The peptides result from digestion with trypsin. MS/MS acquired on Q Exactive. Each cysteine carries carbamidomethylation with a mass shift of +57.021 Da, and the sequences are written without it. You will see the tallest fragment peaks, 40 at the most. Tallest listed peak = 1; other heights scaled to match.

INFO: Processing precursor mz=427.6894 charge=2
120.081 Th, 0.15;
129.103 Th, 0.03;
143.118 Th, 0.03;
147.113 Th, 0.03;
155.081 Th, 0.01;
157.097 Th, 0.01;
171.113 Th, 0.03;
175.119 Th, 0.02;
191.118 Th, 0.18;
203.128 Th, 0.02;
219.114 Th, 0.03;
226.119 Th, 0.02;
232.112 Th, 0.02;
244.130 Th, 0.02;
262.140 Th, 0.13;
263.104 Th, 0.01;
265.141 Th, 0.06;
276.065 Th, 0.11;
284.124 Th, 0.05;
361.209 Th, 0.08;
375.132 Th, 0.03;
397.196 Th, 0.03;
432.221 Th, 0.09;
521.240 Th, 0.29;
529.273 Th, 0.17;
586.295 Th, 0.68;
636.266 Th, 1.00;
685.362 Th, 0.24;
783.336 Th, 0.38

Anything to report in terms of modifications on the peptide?
Modifications to report: none.

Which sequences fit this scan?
{"AFDCVDK": "99%"}

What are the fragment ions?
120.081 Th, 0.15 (imm. F);
129.103 Th, 0.03 (y1-H2O);
143.118 Th, 0.03 (unassigned);
147.113 Th, 0.03 (y1);
155.081 Th, 0.01 (unassigned);
157.097 Th, 0.01 (unassigned);
171.113 Th, 0.03 (unassigned);
175.119 Th, 0.02 (unassigned);
191.118 Th, 0.18 (a2);
203.128 Th, 0.02 (unassigned);
219.114 Th, 0.03 (b2);
226.119 Th, 0.02 (unassigned);
232.112 Th, 0.02 (unassigned);
244.130 Th, 0.02 (y2-H2O);
262.140 Th, 0.13 (y2);
263.104 Th, 0.01 (internal FD);
265.141 Th, 0.06 (unassigned);
276.065 Th, 0.11 (internal DC);
284.124 Th, 0.05 (unassigned);
361.209 Th, 0.08 (y3);
375.132 Th, 0.03 (internal DCV);
397.196 Th, 0.03 (unassigned);
432.221 Th, 0.09 (unassigned);
521.240 Th, 0.29 (y4);
529.273 Th, 0.17 (unassigned);
586.295 Th, 0.68 (unassigned);
636.266 Th, 1.00 (y5);
685.362 Th, 0.24 (unassigned);
783.336 Th, 0.38 (y6)

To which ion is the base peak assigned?
m/z 636.266 is identified as y5, representing the last 5 residues (DCVDK), charge 1+.